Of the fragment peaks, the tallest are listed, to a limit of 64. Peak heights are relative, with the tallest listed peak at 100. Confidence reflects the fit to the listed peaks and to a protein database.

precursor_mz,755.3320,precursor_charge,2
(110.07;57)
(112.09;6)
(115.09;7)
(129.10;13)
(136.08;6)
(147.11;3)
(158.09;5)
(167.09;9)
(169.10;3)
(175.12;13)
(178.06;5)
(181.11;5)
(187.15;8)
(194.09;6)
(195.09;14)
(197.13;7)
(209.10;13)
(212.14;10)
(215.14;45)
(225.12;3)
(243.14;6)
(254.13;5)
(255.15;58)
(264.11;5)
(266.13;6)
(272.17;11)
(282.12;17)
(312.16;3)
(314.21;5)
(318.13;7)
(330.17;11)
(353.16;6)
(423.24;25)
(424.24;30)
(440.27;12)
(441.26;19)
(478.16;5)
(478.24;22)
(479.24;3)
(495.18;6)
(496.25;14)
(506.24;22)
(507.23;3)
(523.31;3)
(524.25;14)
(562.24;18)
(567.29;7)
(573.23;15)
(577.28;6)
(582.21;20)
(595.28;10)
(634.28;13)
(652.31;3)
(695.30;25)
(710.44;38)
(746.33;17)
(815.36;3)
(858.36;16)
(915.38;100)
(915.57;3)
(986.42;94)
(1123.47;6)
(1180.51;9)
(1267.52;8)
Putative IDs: {"ELSGHAGYLSC(cam)C(cam)R": "confident"}
Modified residues: carbamidomethylation on C11 and carbamidomethylation on C12
Intensity explained: 67%
Bond coverage: 10 of 12
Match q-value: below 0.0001
Neutral mass: 1508.649 Da
Fragment matches:
* 915.38 = y(7)
* 986.42 = y(8)
* 110.07 = imm H
* 215.14 = a(2)
* 695.30 = y(5)
* 506.24 = b(5)-H2O
* 582.21 = y(4)
* 562.24 = y(9)++
* 746.33 = prec-H2O++
* 282.12 = SGH internal
* 858.36 = y(6)
* 524.25 = b(5)
* 195.09 = GH internal
* 496.25 = a(5)
* 634.28 = y(11)++
* 175.12 = y(1)
* 209.10 = HA internal
* 330.17 = b(3)
* 595.28 = b(6)
* 1180.51 = y(10)
* 167.09 = GH-CO internal
* 1267.52 = y(11)
* 318.13 = y(2)-NH3
* 567.29 = a(6)
* 353.16 = SGHA internal
* 266.13 = GHA internal
* 136.08 = imm Y
* 495.18 = y(3)
* 1123.47 = y(9)
* 577.28 = b(6)-H2O
* 112.09 = imm R-NH3
* 243.14 = b(2)
* 181.11 = HA-CO internal
* 264.11 = SGH-H2O internal
* 478.16 = y(3)-NH3
* 158.09 = y(1)-NH3
* 225.12 = b(2)-H2O
* 652.31 = b(7)
* 815.36 = b(8)
* 312.16 = b(3)-H2O

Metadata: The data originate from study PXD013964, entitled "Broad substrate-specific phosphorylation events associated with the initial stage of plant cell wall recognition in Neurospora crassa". The sample derives from Neurospora crassa. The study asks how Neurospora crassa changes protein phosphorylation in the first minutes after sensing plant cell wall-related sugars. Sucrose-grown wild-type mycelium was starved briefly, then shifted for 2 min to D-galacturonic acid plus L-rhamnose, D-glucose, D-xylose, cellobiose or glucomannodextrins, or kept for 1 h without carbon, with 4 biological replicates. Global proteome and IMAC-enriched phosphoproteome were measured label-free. The sample: strain: FGSC 2489; genotype: wild type; medium: Vogel's salts, pre-grown on 2% sucrose; treatment: D-xylose; dose: 2 mM; time: 2 minute. Proteins were digested with trypsin. Mass spectrometer: Q Exactive.